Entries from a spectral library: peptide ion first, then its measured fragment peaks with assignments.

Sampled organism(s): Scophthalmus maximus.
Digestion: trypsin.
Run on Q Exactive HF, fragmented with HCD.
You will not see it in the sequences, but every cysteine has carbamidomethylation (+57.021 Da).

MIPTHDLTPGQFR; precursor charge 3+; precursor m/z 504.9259
- 110.071 | 0.18 immonium H
- 129.101 | 0.02
- 136.076 | 0.02
- 138.066 | 0.02
- 143.117 | 0.02
- 169.133 | 0.01
- 171.112 | 0.03 PT-CO internal
- 172.115 | 0.29
- 175.119 | 0.03 y1
- 199.107 | 0.02 PT internal
- 217.137 | 1.00 a2
- 219.131 | 0.02
- 239.114 | 0.05 TH internal
- 245.131 | 0.13 b2
- 253.093 | 0.07 HD internal
- 282.643 | 0.02
- 302.663 | 0.16 y5^2
- 318.156 | 0.03 PTH-H2O internal
- 319.171 | 0.01
- 322.186 | 0.02 y2
- 324.161 | 0.02
- 333.167 | 0.02
- 336.165 | 0.03 PTH internal
- 354.140 | 0.02 THD internal
- 366.176 | 0.02 HDL internal
- 433.180 | 0.02
- 449.213 | 0.02
- 450.247 | 0.01 y3
- 451.193 | 0.12 PTHD internal
- 467.226 | 0.02 THDL internal
- 477.211 | 0.01
- 507.270 | 0.07 y4
- 526.767 | 0.03 y9-H2O^2
- 535.772 | 0.35 y9^2
- 546.264 | 0.02
- 564.276 | 0.09 PTHDL internal
- 568.275 | 0.01
- 569.274 | 0.12
- 577.293 | 0.02 y10-H2O^2
- 577.793 | 0.03 y10-H2O^2+i
- 582.283 | 0.02
- 586.296 | 0.11 y10^2
- 591.288 | 0.02
- 603.807 | 0.03
- 604.319 | 0.56 y5
- 612.811 | 0.01
- 616.812 | 0.02
- 621.312 | 0.02
- 625.820 | 0.07 y11-H2O^2
- 634.822 | 0.36 y11^2
- 637.333 | 0.02
- 647.315 | 0.07
- 661.341 | 0.02
- 665.329 | 0.10 PTHDLT internal
- 691.368 | 0.01 y12^2
- 691.867 | 0.03
- 695.317 | 0.02 b6
- 705.367 | 0.16 y6
- 796.366 | 0.02
- 818.452 | 0.15 y7
- 915.462 | 0.01 y8-H2O
- 933.477 | 0.27 y8
- 1070.544 | 0.05 y9
- 1171.583 | 0.02 y10
Estimated confidence: 99%

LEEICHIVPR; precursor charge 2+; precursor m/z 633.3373
- 110.071 | 0.25 immonium H
- 120.080 | 0.23
- 129.102 | 0.19
- 133.042 | 0.06 immonium C(cam)
- 136.076 | 0.24
- 143.118 | 0.11
- 147.113 | 0.11
- 175.119 | 0.27 y1
- 183.148 | 0.06
- 185.166 | 0.05
- 187.144 | 0.07
- 197.127 | 0.07 VP internal
- 201.124 | 0.06
- 209.139 | 0.11
- 215.139 | 0.58 a2
- 225.969 | 0.10
- 227.177 | 0.06
- 233.163 | 0.06
- 237.135 | 0.11
- 243.134 | 0.68 b2
- 251.068 | 0.05
- 255.146 | 0.08 y2-NH3
- 259.093 | 0.10 EE internal
- 272.172 | 0.70 y2
- 311.194 | 0.08 y5^2
- 371.241 | 0.48 y3
- 372.176 | 0.61 b3
- 372.232 | 0.07
- 382.700 | 0.05 y6-NH3^2
- 391.210 | 0.17 y6^2
- 411.180 | 0.06 ICH internal
- 447.752 | 0.18 y7^2
- 457.267 | 0.07 a4
- 484.324 | 0.30 y4
- 485.256 | 0.10 b4
- 485.334 | 0.07
- 503.270 | 0.27 y8-H2O^2
- 512.272 | 0.44 y8^2
- 526.777 | 0.07
- 567.792 | 0.14 y9-H2O^2
- 576.794 | 0.28 y9^2
- 583.323 | 0.07
- 600.798 | 0.05
- 605.289 | 0.09
- 615.329 | 0.07
- 615.826 | 0.10
- 621.386 | 0.56 y5
- 624.337 | 0.11 p-H2O^2
- 625.328 | 0.06
- 754.357 | 0.11
- 755.341 | 0.07
- 764.383 | 0.06 y6-NH3
- 781.411 | 1.00 y6
- 783.385 | 0.07
- 835.432 | 0.13
- 858.491 | 0.07
- 867.440 | 0.07
- 894.497 | 0.39 y7
- 895.459 | 0.31
- 896.441 | 0.08
- 994.504 | 0.25 b8
- 1023.543 | 0.51 y8
- 1030.563 | 0.12
- 1152.572 | 0.09 y9
Estimated confidence: 99%

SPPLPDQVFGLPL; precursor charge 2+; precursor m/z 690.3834
- 120.081 | 0.08 immonium F
- 157.098 | 0.02 a2
- 183.150 | 0.02
- 185.092 | 0.02 b2
- 229.155 | 1.00 y2
- 282.145 | 0.03 b3
- 308.197 | 0.02 PPL internal
- 341.145 | 0.03 PDQ internal
- 367.233 | 0.01 a4
- 373.150 | 0.02
- 395.230 | 0.04 b4
- 440.213 | 0.03 PDQV internal
- 520.274 | 0.03 PPLPD internal
- 522.266 | 0.01
- 587.280 | 0.02 PDQVF internal
- 613.302 | 0.01
- 621.815 | 0.01
- 636.306 | 0.02
- 644.299 | 0.01
- 648.337 | 0.01 PPLPDQ internal
- 678.354 | 0.01
- 712.397 | 0.01
- 728.883 | 0.02
- 729.387 | 0.03
- 735.366 | 0.02 b7
- 740.363 | 0.01
- 747.404 | 0.03
- 757.387 | 0.04
- 773.370 | 0.02
- 793.398 | 0.02
- 816.427 | 0.02 b8-H2O
- 826.410 | 0.02
- 834.436 | 0.06 b8
- 844.420 | 0.03
- 886.454 | 0.02
- 894.471 | 0.01
- 981.498 | 0.02 b9
- 985.527 | 0.01 y9
- 1020.512 | 0.03 b10-H2O
- 1036.570 | 0.01
- 1038.525 | 0.08 b10
- 1064.583 | 0.01
- 1123.616 | 0.04 a11
- 1133.599 | 0.06 b11-H2O
- 1151.609 | 0.16 b11
- 1153.633 | 0.01
Estimated confidence: 99%

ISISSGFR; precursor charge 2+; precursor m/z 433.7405
- 110.071 | 0.02
- 120.080 | 0.04 immonium F
- 129.103 | 0.04
- 130.087 | 0.01
- 136.076 | 0.04
- 147.113 | 0.03
- 155.119 | 0.01
- 158.092 | 0.02 y1-NH3
- 159.092 | 0.02
- 173.129 | 0.35 a2
- 173.147 | 0.02
- 175.119 | 0.09 y1
- 183.113 | 0.04 b2-H2O
- 186.124 | 0.03
- 197.129 | 0.02
- 199.181 | 0.01
- 201.123 | 0.35 b2
- 207.112 | 0.04
- 225.125 | 0.02
- 225.965 | 0.02
- 270.144 | 0.02 SIS-H2O internal
- 288.156 | 0.04 SIS internal
- 296.196 | 0.06 b3-H2O
- 305.163 | 0.01 y2-NH3
- 333.682 | 0.02 y6^2
- 362.183 | 0.02 y3-NH3
- 379.211 | 0.07 y3
- 395.230 | 0.02
- 401.243 | 0.01 b4
- 415.726 | 0.01
- 424.241 | 0.06
- 449.215 | 0.02 y4-NH3
- 466.241 | 0.28 y4
- 479.714 | 0.01
- 535.262 | 0.03 y5-H2O
- 536.250 | 0.03 y5-NH3
- 553.159 | 0.02
- 553.273 | 0.81 y5
- 606.338 | 0.02
- 623.344 | 0.01
- 624.344 | 0.02
- 631.358 | 0.03
- 648.347 | 0.03 y6-H2O
- 649.338 | 0.02
- 652.418 | 0.02
- 666.356 | 0.72 y6
- 674.741 | 0.01
- 723.388 | 0.01
- 735.380 | 0.07 y7-H2O
- 736.373 | 0.03
- 753.389 | 1.00 y7
- 755.384 | 0.01
- 763.370 | 0.04
Estimated confidence: 99%